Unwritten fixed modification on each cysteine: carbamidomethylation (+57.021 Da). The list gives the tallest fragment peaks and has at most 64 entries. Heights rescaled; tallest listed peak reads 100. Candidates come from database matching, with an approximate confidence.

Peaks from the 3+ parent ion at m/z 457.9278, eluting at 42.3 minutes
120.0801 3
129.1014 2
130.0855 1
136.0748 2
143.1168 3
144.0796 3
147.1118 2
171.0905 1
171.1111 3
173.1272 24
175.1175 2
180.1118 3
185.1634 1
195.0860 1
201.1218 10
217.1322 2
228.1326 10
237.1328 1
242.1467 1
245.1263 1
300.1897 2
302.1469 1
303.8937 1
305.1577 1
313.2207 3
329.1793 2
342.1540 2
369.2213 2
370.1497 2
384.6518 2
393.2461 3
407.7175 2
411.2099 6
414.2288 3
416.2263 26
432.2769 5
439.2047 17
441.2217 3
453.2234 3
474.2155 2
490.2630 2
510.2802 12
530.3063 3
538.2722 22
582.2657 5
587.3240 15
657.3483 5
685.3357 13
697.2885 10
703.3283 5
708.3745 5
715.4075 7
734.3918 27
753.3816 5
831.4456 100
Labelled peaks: 147.11 [y1+ +K], 393.25 [y3+ +VF], 530.31 [y4+ +H], 587.32 [y5+ +G], 734.39 [y6+ +F], 831.45 [y7+ +P], 416.23 [y7++], 201.12 [b2+ +SL], 300.19 [b3+ +V], 490.26 [b10++], 129.10 [y1-H2O+], 130.09 [y1-NH3+], 407.72 [y7-NH3++], 173.13 [a2+], 143.12 [int(VA-CO)], 171.11 [int(VA)], 195.09 [int(GH)], 217.13 [int(PF-CO)], 228.13 [int(VAG)], 237.13 [int(HV)], 242.15 [int(AGL)], 245.13 [int(PF)], 302.15 [int(PFG)], 342.15 [int(FGH)], 439.20 [int(PFGH)], 441.22 [int(FGHV)], 538.27 [int(PFGHV)], 685.34 [int(PFGHVF)], 120.08 [imm. F]
Shortlist:
1) SLVAGLPFGHVFK | very strong, 99%
Modified residues: none
Elemental formula: C67H102N16O15
Monoisotopic mass: 1370.7711 Da
Share of listed intensity explained: 75%
Bond coverage: 8 of 12
From protein: Bifunctional lysine-specific demethylase and histidyl-hydroxylase (PPAR00522_LOCUS12460, A0A7S0V8B5)
Precursor neutral mass: 1370.762 Da

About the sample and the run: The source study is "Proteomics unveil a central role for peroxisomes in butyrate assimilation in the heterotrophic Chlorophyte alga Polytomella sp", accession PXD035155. The biological material was derived from Polytomella sp. SAG 198.80. The digesting enzyme was trypsin. The mass spectrometer was Q Exactive HF.